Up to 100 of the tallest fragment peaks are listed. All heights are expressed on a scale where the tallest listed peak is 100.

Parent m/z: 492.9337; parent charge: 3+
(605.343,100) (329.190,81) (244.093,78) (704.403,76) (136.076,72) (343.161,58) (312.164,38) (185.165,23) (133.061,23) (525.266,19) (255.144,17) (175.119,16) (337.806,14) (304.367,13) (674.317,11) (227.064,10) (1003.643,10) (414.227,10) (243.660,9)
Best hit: DQVMSLVVLYGPR (prob. 0.99)
Theoretical neutral mass: 1475.7806 Da; Mass error: -0.9 ppm; Share of listed intensity explained: 82%; Bonds covered: 7 of 12; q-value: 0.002; Observed mass: 1475.779 Da; Stretches of unproven order: D1-Q2, M4-L6, L9-Y10, G11-P12
Assigned peaks:
175.12 y1
329.19 y3
605.34 y5
704.40 y6
244.09 b2
343.16 b3
674.32 b6
255.14 y2-17
312.16 y3-17
227.06 b2-17
136.08 imm. Y

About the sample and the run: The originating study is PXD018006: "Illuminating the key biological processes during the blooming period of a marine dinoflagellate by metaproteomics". The sample was sourced from Prorocentrum donghaiense. Recorded for this sample: material: cells (field phytoplankton); setting: coastal sea, dinoflagellate bloom area; extract: tryptic peptides, high-pH reversed-phase fraction. Proteins were digested with trypsin. Acquisition: HCD on Q Exactive HF.